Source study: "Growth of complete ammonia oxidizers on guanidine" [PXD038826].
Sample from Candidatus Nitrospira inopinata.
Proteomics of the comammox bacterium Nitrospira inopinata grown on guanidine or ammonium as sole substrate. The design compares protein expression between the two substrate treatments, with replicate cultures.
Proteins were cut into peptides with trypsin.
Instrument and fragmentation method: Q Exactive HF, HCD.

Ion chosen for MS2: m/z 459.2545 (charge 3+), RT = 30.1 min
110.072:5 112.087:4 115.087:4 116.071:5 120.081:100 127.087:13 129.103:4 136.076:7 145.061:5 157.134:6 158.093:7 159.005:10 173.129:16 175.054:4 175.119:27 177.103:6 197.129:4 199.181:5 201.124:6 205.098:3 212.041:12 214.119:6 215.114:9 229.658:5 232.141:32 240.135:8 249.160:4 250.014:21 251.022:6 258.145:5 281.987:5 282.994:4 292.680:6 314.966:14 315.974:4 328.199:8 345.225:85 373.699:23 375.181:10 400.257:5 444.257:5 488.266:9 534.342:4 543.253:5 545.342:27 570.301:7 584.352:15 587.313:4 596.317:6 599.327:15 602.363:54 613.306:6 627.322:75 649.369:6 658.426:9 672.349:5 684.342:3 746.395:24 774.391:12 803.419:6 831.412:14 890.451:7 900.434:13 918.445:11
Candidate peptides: {"AIRDGGGFGSIIGR": "very strong"}
Chemical formula: C59H98N20O18
Theoretical neutral mass: 1374.7368 Da
Share of listed intensity explained: 73%
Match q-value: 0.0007
Species: Candidatus Nitrospira
Measured neutral mass: 1374.742 Da
What each peak is:
m/z 120.081: imm F
m/z 345.225: y3
m/z 627.322: b7
m/z 602.363: y6
m/z 232.141: y2
m/z 175.119: y1
m/z 545.342: y5
m/z 746.395: a8
m/z 173.129: internal-SI-CO
m/z 584.352: y6-H2O
m/z 599.327: a7
m/z 831.412: b9
m/z 900.434: b10-H2O
m/z 774.391: b8
m/z 918.445: b10
m/z 215.114: y2-NH3
m/z 240.135: internal-GSI-H2O
m/z 328.199: y3-NH3
m/z 890.451: a10
m/z 158.093: y1-NH3
m/z 570.301: b6
m/z 157.134: a2
m/z 803.419: a9
m/z 177.103: internal-GF-CO
m/z 292.680: y6-H2O++
m/z 201.124: internal-SI
m/z 596.317: y12++
m/z 145.061: internal-GS
m/z 258.145: internal-GSI
m/z 229.658: y4++
m/z 112.087: imm R-NH3
m/z 587.313: y12-H2O++
m/z 205.098: internal-GF